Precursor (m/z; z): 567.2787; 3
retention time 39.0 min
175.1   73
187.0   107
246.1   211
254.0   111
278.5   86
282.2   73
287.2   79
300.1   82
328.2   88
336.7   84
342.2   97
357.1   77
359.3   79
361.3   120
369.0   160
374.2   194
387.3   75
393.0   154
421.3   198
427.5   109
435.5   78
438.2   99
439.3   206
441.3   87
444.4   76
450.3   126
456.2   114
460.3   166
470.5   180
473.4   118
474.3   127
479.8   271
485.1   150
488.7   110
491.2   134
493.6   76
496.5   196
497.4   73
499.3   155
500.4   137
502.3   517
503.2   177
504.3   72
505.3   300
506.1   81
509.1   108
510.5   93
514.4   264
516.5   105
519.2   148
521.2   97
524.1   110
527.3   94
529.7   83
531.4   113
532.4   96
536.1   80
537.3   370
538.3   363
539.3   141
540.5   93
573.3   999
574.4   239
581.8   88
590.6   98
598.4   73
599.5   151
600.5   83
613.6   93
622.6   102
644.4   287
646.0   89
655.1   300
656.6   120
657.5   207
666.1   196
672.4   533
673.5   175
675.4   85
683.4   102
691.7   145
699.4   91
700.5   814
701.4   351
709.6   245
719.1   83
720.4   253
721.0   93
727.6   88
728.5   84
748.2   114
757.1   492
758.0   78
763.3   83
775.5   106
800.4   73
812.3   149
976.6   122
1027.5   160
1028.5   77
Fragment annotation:
175.1  y1
246.1  y2
374.2  y3
502.3  y4
672.4  y6
657.5  y12²⁺
700.5  y13²⁺
757.1  y14²⁺
187.0  b2
300.1  b3
387.3  b4
1028.5  b10
357.1  y3-NH3
282.2  b3-H2O
456.2  b5-H2O
812.3  b8-H2O
655.1  b13-H2O²⁺
359.3  a4
573.3  y5 or b6
503.2  y4 M+1
673.5  y6 M+1
Interpretation: DALSSVQESQ(-nh3)VAQQAR, probability 55%; else DALSSVQ(-nh3)ESQVAQQAR, probability 5%
Neutral mass: 1698.814 Da

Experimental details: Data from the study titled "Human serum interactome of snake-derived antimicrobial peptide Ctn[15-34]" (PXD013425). Organism: Homo sapiens. The sample: material: serum; extract: affinity purification. The protein sample was treated with trypsin for digestion. MS instrument: LTQ Orbitrap Velos | fragmentation: CID. Expect fragment mass errors of up to 0.5 m/z.